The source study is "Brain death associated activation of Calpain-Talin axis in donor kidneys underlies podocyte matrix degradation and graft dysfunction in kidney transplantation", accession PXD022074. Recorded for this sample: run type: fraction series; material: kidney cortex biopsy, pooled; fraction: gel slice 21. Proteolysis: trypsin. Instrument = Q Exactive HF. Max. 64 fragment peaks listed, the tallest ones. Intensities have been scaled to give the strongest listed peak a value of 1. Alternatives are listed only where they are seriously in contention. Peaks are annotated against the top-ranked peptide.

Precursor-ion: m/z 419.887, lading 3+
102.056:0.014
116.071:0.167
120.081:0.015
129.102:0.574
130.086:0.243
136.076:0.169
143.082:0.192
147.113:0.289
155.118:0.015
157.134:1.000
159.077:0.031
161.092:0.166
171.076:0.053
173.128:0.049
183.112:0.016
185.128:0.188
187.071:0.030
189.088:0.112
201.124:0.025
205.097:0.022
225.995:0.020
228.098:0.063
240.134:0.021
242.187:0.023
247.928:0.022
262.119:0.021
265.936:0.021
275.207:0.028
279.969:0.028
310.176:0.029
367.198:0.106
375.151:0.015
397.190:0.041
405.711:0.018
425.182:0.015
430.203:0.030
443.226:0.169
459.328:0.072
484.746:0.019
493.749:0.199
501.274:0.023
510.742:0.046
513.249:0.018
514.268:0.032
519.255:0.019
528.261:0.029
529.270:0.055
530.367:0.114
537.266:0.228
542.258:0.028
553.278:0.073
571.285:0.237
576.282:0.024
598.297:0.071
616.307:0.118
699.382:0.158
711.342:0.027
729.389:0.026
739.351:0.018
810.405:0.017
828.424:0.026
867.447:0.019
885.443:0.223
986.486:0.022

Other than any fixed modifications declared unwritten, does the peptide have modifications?
Nope.

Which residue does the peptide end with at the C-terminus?
Lysine [K].

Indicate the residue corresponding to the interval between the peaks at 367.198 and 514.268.
The gap is 147.070, which matches phenylalanine (F), residue mass 147.068.

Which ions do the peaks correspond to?
147.113  y1
310.176  y2
367.198  y3
514.268  y4
571.285  y5
699.382  y6
828.424  y7
885.443  y8
443.226  y8++
986.486  y9
493.749  y9++
537.266  y10++
185.128  b2
129.102  y1-H2O
130.086  y1-NH3
810.405  y7-H2O
405.711  y7-H2O++
484.746  y9-H2O++
528.261  y10-H2O++
157.134  a2
159.077  internal-TG
161.092  internal-ST-CO
171.076  internal-ST-H2O
173.128  internal-LS-CO
183.112  internal-LS-H2O
187.071  internal-GE
189.088  internal-ST
201.124  internal-LS
205.097  internal-GF
262.119  internal-GFG
375.151  internal-STGE
425.182  internal-GFGY
102.056  imm. E
120.081  imm. F
136.076  imm. Y

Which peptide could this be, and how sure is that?
ALSTGEKGFGYK
How sure: 99%
Lower-ranked matches: none
Further peaks fit a co-eluting peptide: ERSGVSLAALKK (3+), giving y2 275.207, b4 430.203, y4 459.328, b5 529.270, y5 530.367, b6 616.307, b7 729.389